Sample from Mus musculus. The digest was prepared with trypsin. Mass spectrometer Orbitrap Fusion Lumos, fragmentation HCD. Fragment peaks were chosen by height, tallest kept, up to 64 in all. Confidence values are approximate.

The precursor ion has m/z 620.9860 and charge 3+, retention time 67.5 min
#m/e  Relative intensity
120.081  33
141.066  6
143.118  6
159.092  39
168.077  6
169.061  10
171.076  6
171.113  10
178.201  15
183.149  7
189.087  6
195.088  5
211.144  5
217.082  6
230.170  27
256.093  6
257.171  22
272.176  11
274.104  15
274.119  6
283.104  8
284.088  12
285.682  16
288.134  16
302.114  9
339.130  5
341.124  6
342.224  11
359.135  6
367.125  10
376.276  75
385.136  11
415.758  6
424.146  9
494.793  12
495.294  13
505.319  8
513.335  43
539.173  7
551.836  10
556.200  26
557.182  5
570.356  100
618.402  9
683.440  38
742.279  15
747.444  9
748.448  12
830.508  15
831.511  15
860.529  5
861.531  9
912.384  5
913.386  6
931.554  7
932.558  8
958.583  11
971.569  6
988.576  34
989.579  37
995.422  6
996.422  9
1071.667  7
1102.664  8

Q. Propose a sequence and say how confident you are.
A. QGDTGDWIGTFLGHK[+229.1629]
Estimated confidence: almost certain, 99%

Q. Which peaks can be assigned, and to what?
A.
* 120.081 = immonium F
* 143.118 = int IG-CO
* 159.092 = immonium W
* 168.077 = b2-H2O
* 169.061 = b2-NH3
* 171.113 = int IG
* 189.087 = int DT-CO
* 195.088 = int GH
* 217.082 = int DT
* 230.170 = cleaved tag
* 256.093 = int GDT-H2O
* 257.171 = y2²⁺
* 274.104 = int GDT
* 274.119 = int DW-CO
* 283.104 = b3-H2O
* 284.088 = b3-NH3
* 285.682 = y3²⁺
* 302.114 = int DW
* 342.224 = y4²⁺
* 359.135 = int GDW
* 376.276 = y1
* 385.136 = b4-NH3
* 415.758 = y5²⁺
* 494.793 = y7²⁺
* 495.294 = y7²⁺ iso1
* 513.335 = y2
* 556.200 = b6-H2O
* 557.182 = b6-NH3
* 570.356 = y3
* 683.440 = y4
* 742.279 = b7-H2O
* 830.508 = y5
* 831.511 = y5 iso1
* 912.384 = b9-H2O
* 913.386 = b9-H2O iso1
* 931.554 = y6
* 932.558 = y6 iso1
* 988.576 = y7
* 989.579 = y7 iso1

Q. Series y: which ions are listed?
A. y1, y2, y3, y4, y5, y6 and y7.

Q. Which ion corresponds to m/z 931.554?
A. The annotation at m/z 931.554 is y6, which stands for the last 6 residues (TFLGHK), charge 1+.

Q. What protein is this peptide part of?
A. Serine-threonine kinase receptor-associated protein (Strap, Q9Z1Z2), residues 45 to 59.